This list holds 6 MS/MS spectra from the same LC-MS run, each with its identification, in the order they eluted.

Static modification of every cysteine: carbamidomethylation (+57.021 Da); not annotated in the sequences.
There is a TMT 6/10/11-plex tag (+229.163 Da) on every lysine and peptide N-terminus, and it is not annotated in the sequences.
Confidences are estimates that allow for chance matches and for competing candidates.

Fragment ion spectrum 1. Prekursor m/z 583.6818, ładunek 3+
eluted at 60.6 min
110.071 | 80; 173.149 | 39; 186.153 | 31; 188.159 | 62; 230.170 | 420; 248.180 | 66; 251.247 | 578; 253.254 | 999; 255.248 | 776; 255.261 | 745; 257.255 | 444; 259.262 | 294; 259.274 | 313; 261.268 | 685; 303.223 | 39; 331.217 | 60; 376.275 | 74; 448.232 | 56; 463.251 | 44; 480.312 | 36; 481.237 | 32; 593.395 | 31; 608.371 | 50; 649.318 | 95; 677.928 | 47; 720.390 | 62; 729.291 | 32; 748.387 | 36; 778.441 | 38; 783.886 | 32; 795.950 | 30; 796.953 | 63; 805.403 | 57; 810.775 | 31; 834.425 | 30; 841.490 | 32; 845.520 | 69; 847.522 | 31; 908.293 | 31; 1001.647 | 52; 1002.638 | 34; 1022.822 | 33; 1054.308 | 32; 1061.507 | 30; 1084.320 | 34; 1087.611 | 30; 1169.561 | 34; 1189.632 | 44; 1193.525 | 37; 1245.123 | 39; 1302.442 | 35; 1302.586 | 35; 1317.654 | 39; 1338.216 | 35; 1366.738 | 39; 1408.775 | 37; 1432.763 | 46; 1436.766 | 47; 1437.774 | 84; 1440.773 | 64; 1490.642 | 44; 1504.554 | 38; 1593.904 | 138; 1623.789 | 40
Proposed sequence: TCTGVGPNKK (confidence 90%)
Monoisotopic mass: 1748.0223 Da; Error: +0.7 ppm; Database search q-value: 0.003; Species: Mytilus galloprovincialis; Stretches of unproven order: C2-G4, P7-K9
What each peak is:
| m/z | ion |
|---|---|
| 376.28 | y1 |
| 1001.65 | y5 |
| 331.22 | b1 |
| 649.32 | b4 |
| 748.39 | b5 |
| 805.40 | b6 |
| 303.22 | a1 |
| 463.25 | a2 |
| 720.39 | a5 |
| 230.17 | intact tag |

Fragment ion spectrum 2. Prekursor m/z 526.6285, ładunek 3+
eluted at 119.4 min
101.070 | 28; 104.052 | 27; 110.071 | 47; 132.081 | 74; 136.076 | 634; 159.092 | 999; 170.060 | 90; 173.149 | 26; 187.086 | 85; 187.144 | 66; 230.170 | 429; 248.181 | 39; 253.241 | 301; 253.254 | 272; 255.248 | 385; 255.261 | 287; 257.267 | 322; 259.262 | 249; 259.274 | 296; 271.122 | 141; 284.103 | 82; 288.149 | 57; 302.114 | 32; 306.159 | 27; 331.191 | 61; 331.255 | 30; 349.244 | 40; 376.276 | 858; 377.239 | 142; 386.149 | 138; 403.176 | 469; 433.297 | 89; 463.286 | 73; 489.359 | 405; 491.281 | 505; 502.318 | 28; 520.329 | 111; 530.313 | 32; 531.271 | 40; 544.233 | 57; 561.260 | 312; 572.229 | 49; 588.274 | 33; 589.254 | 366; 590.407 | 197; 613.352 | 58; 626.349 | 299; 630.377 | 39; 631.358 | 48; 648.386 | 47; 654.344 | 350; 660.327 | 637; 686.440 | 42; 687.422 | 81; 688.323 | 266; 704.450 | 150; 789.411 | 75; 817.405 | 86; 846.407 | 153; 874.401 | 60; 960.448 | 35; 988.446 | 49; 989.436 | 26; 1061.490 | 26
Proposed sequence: FNYYLQSGK (confidence 99%)
Monoisotopic mass: 1576.8655 Da; Error: -1.2 ppm; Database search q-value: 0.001; Species: Mytilus galloprovincialis; Stretches of unproven order: none
What each peak is:
| m/z | ion |
|---|---|
| 376.28 | y1 |
| 433.30 | y2 |
| 520.33 | y3 |
| 648.39 | y4 |
| 377.24 | b1 |
| 491.28 | b2 |
| 654.34 | b3 |
| 817.41 | b4 |
| 502.32 | y3-H2O |
| 630.38 | y4-H2O |
| 631.36 | y4-NH3 |
| 349.24 | a1 |
| 463.29 | a2 |
| 626.35 | a3 |
| 789.41 | a4 |
| 101.07 | immonium Q |
| 136.08 | immonium Y |
| 230.17 | intact tag |

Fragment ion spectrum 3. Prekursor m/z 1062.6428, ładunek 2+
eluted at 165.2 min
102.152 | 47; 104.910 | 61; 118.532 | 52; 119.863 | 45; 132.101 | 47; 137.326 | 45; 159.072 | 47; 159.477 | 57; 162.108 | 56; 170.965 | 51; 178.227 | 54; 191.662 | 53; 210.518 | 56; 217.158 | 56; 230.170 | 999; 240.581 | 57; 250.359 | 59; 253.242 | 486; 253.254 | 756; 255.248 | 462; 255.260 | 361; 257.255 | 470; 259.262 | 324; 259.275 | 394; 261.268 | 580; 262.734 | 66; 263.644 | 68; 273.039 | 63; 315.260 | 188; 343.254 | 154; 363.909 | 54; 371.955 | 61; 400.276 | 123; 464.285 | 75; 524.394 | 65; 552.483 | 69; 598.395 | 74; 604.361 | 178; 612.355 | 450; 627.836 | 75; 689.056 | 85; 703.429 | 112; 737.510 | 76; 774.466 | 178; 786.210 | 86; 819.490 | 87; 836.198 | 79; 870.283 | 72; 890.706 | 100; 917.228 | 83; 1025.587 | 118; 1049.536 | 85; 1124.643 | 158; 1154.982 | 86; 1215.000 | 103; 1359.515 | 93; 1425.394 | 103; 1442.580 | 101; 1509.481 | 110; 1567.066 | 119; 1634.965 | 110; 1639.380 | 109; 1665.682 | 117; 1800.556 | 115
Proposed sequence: LGPDISGGVVLLAVNNK (confidence 99%)
Monoisotopic mass: 2123.2720 Da; Error: -0.4 ppm; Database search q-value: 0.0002; Stretches of unproven order: P3-D4, I5-V9, N16-K17
What each peak is:
| m/z | ion |
|---|---|
| 604.36 | y3 |
| 703.43 | y4 |
| 774.47 | y5 |
| 343.25 | b1 |
| 400.28 | b2 |
| 612.36 | b4 |
| 1025.59 | b9 |
| 1124.64 | b10 |
| 1634.97 | b15 |
| 315.26 | a1 |
| 230.17 | intact tag |

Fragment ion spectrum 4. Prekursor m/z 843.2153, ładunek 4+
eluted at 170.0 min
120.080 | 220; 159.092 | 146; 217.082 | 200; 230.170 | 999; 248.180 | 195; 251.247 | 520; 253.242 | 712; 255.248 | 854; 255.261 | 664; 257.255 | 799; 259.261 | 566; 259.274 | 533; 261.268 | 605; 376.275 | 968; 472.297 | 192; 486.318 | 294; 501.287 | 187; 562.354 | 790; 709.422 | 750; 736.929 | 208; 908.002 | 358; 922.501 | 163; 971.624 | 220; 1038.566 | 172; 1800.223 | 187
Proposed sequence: DGVLKPSTTNTQNLSMSVSELFWK (confidence 90%)
Monoisotopic mass: 3368.8259 Da; Error: +1.8 ppm; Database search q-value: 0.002; Species: Mytilus galloprovincialis; Stretches of unproven order: D1-V3, L4-K5, P6-N13, L14-L21
What each peak is:
| m/z | ion |
|---|---|
| 376.28 | y1 |
| 562.35 | y2 |
| 709.42 | y3 |
| 501.29 | b3 |
| 971.62 | b5 |
| 486.32 | b5^2+ |
| 908.00 | b13^2+ |
| 120.08 | immonium F |
| 159.09 | immonium W |
| 230.17 | intact tag |

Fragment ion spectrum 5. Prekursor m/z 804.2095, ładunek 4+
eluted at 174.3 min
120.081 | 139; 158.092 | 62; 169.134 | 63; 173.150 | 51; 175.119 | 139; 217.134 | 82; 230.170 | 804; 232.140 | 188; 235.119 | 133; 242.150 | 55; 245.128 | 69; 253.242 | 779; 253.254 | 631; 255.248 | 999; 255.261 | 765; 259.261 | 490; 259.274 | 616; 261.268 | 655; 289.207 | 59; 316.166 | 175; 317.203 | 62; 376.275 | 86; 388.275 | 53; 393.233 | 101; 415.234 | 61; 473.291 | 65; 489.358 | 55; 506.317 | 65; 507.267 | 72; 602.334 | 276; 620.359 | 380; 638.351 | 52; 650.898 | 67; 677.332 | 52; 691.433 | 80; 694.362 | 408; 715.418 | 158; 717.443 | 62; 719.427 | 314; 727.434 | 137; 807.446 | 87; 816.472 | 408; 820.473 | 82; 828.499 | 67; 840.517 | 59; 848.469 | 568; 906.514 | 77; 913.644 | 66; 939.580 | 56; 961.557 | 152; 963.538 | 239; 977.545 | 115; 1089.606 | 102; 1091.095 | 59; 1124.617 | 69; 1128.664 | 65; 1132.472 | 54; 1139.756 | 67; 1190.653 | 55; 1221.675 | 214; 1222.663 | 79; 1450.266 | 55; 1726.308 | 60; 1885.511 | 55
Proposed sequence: SVGEIIKDYDSDKLFPVLGFGAR (confidence 99%)
Monoisotopic mass: 3212.8054 Da; Error: +1.1 ppm; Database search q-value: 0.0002; Species: Mytilus galloprovincialis; Stretches of unproven order: V2-G3, K7-D8, Y9-D12, K13-L14, G19-A22
What each peak is:
| m/z | ion |
|---|---|
| 175.12 | y1 |
| 507.27 | y5 |
| 620.36 | y6 |
| 719.43 | y7 |
| 816.47 | y8 |
| 963.54 | y9 |
| 717.44 | y11^2+ |
| 317.20 | b1 |
| 473.29 | b3 |
| 602.33 | b4 |
| 715.42 | b5 |
| 828.50 | b6 |
| 650.90 | b8^2+ |
| 158.09 | y1-NH3 |
| 289.21 | a1 |
| 388.28 | a2 |
| 120.08 | immonium F |
| 230.17 | intact tag |

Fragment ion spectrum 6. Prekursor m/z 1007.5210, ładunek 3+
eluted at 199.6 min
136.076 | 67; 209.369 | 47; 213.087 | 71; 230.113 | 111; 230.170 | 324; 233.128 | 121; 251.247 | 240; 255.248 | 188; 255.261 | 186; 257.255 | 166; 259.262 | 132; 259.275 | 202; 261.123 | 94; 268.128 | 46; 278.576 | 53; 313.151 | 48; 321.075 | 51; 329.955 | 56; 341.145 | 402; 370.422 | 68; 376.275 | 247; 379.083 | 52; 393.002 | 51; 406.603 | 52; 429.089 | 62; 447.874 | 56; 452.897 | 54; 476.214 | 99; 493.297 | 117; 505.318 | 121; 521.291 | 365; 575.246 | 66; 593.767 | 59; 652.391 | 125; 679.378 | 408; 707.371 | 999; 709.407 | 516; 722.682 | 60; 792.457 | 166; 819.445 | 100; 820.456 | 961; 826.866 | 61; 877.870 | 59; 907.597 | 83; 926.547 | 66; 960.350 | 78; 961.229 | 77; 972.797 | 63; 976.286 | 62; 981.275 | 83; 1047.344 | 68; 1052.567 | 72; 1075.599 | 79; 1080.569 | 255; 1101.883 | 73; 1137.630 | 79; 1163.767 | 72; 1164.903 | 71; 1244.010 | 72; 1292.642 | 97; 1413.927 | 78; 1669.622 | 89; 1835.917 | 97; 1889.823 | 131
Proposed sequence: GSFWIPYPDQYAASALDTVGFEK (confidence 90%)
Monoisotopic mass: 3019.5373 Da; Error: +1.3 ppm; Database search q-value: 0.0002; Stretches of unproven order: G1-F3, P6-Y7, P8-D9, Q10-A15, L16-V19
What each peak is:
| m/z | ion |
|---|---|
| 376.28 | y1 |
| 505.32 | y2 |
| 652.39 | y3 |
| 709.41 | y4 |
| 1137.63 | y8 |
| 521.29 | b3 |
| 707.37 | b4 |
| 820.46 | b5 |
| 1080.57 | b7 |
| 1292.64 | b9 |
| 493.30 | a3 |
| 679.38 | a4 |
| 792.46 | a5 |
| 213.09 | PD internal |
| 230.11 | AAS internal |
| 233.13 | PY-CO internal |
| 261.12 | PY internal |
| 341.15 | PDQ internal |
| 575.25 | PDQYA internal |
| 136.08 | immonium Y |
| 230.17 | intact tag |

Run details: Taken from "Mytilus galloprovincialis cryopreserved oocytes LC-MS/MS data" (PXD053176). The biological source of the sample is Mytilus galloprovincialis. Recorded for this sample: material: oocytes; multiplexed conditions: seawater control, DMSO 1.5 M, ethylene glycol 1.5 M, each cryoprotectant with flash freezing or monitored slow freezing; fraction: 7. Peptides were generated by digestion with trypsin. These spectra were measured on LTQ Orbitrap Elite.